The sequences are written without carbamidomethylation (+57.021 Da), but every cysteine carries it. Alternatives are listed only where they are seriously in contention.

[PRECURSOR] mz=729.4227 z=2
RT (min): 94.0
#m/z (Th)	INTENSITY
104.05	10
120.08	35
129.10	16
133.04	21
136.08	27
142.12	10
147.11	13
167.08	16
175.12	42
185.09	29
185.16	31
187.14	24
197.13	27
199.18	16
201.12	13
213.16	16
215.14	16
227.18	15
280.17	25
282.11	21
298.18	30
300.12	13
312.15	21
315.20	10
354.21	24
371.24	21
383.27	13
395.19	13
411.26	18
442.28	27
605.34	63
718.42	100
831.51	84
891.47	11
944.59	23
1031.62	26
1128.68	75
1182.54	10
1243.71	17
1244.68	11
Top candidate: LTDPSLIIYAPVR, 99%
Theoretical neutral mass: 1456.8290 Da
Mass error: +1.3 ppm
Order not shown by the fragments: L1-T2, P11-V12
Identified fragments: 175.12 -> y1 | 371.24 -> y3 | 442.28 -> y4 | 605.34 -> y5 | 718.42 -> y6 | 831.51 -> y7 | 944.59 -> y8 | 1031.62 -> y9 | 1128.68 -> y10 | 1243.71 -> y11 | 215.14 -> b2 | 354.21 -> y3-NH3 | 197.13 -> b2-H2O | 312.15 -> b3-H2O | 187.14 -> a2 | 167.08 -> internal PS-H2O | 185.09 -> internal PS | 199.18 -> internal LI-CO | 201.12 -> internal SL | 227.18 -> internal LI | 280.17 -> internal PSL-H2O | 282.11 -> internal DPS-H2O | 298.18 -> internal PSL | 300.12 -> internal DPS | 411.26 -> internal PSLI | 136.08 -> immonium Y

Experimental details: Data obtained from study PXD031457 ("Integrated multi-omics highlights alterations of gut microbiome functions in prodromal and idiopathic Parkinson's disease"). Recorded for this sample: organism: human gut metagenome; material: feces. Enzyme used for proteolysis: trypsin. Data acquired on Q Exactive HF.